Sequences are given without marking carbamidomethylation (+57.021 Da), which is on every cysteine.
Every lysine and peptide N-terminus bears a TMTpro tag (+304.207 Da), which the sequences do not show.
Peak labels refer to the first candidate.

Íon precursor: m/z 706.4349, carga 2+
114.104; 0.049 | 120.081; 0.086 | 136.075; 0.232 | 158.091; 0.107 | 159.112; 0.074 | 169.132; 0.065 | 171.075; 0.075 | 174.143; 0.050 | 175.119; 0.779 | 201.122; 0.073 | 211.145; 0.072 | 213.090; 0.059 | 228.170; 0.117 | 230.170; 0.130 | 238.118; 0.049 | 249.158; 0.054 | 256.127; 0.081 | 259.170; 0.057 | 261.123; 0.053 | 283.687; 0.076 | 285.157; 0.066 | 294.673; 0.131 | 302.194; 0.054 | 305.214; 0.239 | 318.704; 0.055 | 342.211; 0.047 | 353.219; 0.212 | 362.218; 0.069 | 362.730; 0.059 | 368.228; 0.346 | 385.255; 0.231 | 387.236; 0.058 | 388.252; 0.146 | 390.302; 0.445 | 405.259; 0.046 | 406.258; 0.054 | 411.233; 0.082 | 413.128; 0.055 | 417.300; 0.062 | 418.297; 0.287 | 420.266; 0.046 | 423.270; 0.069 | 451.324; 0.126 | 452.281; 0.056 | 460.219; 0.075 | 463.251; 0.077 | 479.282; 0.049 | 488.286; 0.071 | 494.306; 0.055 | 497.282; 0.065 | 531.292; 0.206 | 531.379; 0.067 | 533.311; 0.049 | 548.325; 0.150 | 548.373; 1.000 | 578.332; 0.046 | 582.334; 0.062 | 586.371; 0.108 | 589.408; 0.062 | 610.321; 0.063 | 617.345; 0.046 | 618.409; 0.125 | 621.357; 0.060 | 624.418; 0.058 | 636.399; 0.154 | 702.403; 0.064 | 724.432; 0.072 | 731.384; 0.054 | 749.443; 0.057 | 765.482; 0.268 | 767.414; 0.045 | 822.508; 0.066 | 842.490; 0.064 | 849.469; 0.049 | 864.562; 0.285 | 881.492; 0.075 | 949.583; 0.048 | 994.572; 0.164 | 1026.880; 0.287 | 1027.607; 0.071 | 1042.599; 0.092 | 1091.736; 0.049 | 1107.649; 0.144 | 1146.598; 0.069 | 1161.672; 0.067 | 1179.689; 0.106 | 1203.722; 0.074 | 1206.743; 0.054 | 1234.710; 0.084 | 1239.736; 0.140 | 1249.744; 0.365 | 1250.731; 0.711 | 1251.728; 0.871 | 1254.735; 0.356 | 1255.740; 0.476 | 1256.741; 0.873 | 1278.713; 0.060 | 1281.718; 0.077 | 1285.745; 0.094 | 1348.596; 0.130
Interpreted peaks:
m/z 175.119: y1+ +R
m/z 385.255: y3+ +PI
m/z 548.325: y4+ +Y
m/z 881.492: y7+ +SFV
m/z 994.572: y8+ +L
m/z 418.297: b1+ +I
m/z 531.379: b2+ +L
m/z 618.409: b3+ +S
m/z 765.482: b4+ +F
m/z 864.562: b5+ +V
m/z 1027.607: b6+ +Y
m/z 158.091: y1-NH3+
m/z 368.228: y3-NH3+
m/z 531.292: y4-NH3+
m/z 390.302: a1+
m/z 120.081: immonium F
m/z 136.075: immonium Y
m/z 305.214: tag ion
Rank 1: ILSFVYPIR
Posterior probability: 99%
Mods: only the fixed ones | Backbone bonds with an ion: 7 of 8 | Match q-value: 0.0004 | Protein: Long-chain fatty acid transport protein 4 (SLC27A4, Q6P1M0) | Protein positions: 409-417 | Order taken from the database: P7-I8

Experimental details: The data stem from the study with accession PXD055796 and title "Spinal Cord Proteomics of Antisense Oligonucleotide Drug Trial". The material is from Homo sapiens. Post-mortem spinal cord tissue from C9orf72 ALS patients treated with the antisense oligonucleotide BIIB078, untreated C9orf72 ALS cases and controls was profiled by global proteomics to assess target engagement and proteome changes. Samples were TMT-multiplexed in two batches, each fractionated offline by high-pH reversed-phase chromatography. Experimental condition: run type: fraction series; material: spinal cord tissue; extract: high-pH reversed-phase peptide fraction; fraction: 55. Proteolysis was carried out with trypsin. Acquisition: HCD on Orbitrap Astral.